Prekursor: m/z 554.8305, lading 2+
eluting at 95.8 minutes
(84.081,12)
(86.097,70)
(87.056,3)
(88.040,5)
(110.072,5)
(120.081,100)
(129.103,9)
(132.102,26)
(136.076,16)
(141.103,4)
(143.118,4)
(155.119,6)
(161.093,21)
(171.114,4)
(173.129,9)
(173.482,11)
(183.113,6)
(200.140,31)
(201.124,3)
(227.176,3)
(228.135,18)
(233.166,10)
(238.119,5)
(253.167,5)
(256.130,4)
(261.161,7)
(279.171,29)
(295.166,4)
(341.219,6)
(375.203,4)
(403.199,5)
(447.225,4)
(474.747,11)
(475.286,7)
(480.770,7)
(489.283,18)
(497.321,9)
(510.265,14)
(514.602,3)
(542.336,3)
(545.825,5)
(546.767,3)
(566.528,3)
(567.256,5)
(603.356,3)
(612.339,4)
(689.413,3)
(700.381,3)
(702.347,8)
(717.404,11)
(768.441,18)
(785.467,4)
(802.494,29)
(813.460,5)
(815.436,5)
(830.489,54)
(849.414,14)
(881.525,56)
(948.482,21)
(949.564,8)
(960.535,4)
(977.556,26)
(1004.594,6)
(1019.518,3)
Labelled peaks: [(132.10, "y1"), (279.17, "y2"), (612.34, "y5"), (768.44, "y6"), (881.53, "y7"), (228.14, "b2"), (341.22, "b3"), (497.32, "b4"), (717.40, "b6"), (830.49, "b7"), (977.56, "b8"), (489.28, "b8++"), (261.16, "y2-H2O"), (700.38, "b6-NH3"), (813.46, "b7-NH3"), (960.54, "b8-NH3"), (480.77, "b8-NH3++"), (87.06, "a1"), (200.14, "a2"), (689.41, "a6"), (802.49, "a7"), (949.56, "a8"), (545.83, "parent-H2O++"), (143.12, "GL-CO internal"), (171.11, "GL internal"), (227.18, "LL internal"), (86.10, "immonium L/I"), (120.08, "immonium F"), (136.08, "immonium Y")]
Possible sequences:
1. NLLRYGLFL (prob. 99%)
Formula: C54H85N13O12
Monoisotopic mass: 1107.6441 Da
Error: +2.1 ppm
Share of listed intensity explained: 70%
Cleavages seen: 6 of 8
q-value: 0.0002

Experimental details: Sample from Homo sapiens. Conditions of this sample: run type: fraction series; strain: SK-N-MC expressing HLA-A*02:01; material: cells; health: Ewing sarcoma; treatment: interferon gamma; dose: 100 IU/mL; time: 24 h; extract: HLA class I peptides (bb7.2 immunoprecipitation); fraction: 4. Peptides analyzed as is, no protease digest. Note that the data were acquired on Orbitrap Fusion with HCD fragmentation.